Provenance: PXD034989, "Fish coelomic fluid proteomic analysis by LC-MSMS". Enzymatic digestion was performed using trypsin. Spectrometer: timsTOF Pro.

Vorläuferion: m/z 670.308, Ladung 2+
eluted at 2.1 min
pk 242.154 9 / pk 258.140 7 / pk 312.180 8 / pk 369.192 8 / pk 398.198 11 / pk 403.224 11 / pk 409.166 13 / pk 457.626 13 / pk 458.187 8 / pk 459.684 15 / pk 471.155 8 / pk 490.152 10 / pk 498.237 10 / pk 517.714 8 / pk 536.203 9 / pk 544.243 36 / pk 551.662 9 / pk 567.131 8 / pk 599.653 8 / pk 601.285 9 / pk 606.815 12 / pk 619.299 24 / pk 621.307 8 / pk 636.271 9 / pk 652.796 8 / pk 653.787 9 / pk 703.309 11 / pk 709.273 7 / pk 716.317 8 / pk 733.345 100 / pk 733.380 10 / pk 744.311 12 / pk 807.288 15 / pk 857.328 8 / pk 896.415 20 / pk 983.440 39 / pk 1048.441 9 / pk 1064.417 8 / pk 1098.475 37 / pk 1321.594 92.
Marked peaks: 403.224 y3 +QQK; 619.299 y5 +SE; 733.345 y6 +N; 896.415 y7 +Y; 983.440 y8 +S; 1098.475 y9 +D; 242.154 b2 +QI; 258.140 y2-NH3; 601.285 y5-H2O; 716.317 y6-NH3; 703.309 b6-H2O; 1048.441 b9-NH3
Possible sequences:
  QIDSYNSEQQK, 0.99
Mods: none
Bond coverage: 6 of 10
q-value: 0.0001